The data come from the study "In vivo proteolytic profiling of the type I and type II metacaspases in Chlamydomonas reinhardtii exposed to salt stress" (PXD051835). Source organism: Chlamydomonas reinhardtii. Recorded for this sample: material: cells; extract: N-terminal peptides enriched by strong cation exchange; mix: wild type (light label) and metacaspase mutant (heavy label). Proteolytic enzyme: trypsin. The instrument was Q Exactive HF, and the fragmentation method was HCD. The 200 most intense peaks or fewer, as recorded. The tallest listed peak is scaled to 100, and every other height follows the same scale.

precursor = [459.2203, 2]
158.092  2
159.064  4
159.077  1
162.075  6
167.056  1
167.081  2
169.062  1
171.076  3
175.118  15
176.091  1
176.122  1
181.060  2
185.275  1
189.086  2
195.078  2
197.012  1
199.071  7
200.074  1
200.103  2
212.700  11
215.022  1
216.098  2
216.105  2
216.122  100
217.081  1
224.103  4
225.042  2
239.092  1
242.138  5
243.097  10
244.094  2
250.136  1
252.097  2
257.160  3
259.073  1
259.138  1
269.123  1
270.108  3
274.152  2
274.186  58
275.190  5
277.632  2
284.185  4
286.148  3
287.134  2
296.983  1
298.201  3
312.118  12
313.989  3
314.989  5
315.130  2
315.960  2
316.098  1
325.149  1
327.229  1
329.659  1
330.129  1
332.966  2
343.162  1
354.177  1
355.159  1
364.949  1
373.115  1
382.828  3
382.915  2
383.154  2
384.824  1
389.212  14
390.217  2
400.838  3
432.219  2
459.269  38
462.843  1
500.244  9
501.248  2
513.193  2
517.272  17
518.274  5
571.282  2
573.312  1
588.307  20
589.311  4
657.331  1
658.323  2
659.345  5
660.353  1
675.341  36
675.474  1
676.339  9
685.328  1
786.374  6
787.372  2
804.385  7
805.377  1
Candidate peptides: {"[+42.0106]-AESAQDVR": "very strong, 99%"}
PTMs: acetylation on the N-terminus
Molecular formula: C36H60N12O16
Theoretical neutral mass: 916.4250 Da
Precursor error: +1.1 ppm
Intensity explained: 52%
Backbone bonds with an ion: 7 of 7
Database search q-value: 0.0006
Protein's organism: Chlamydomonas reinhardtii
Order not shown by the fragments: none
Fragment ions:
- 175.118: y1 +R
- 274.186: y2 +V
- 389.212: y3 +D
- 517.272: y4 +Q
- 259.138: y4^2
- 588.307: y5 +A
- 675.341: y6 +S
- 804.385: y7 +E
- 243.097: b2 +[+42.0106]-AE
- 330.129: b3 +S
- 158.092: y1-17
- 257.160: y2-17
- 500.244: y4-17
- 250.136: y4-18^2
- 571.282: y5-17
- 286.148: y5-17^2
- 657.331: y6-18
- 329.659: y6-17^2
- 786.374: y7-18
- 312.118: b3-18
- 383.154: b4-18
- 159.077: int SA
- 189.086: int ES-28
- 199.071: int ES-18
- 200.103: int AQ
- 216.098: int QD-28
- 217.081: int ES
- 244.094: int QD
- 269.123: int SAQ-18
- 287.134: int SAQ
- 315.130: int AQD
- 343.162: int QDV
- 176.122: y1+i
- 200.074: int ES-18+i
- 275.190: y2+i
- 390.217: y3+i
- 501.248: y4-17+i
- 518.274: y4+i
- 589.311: y5+i
- 676.339: y6+i
- 787.372: y7-18+i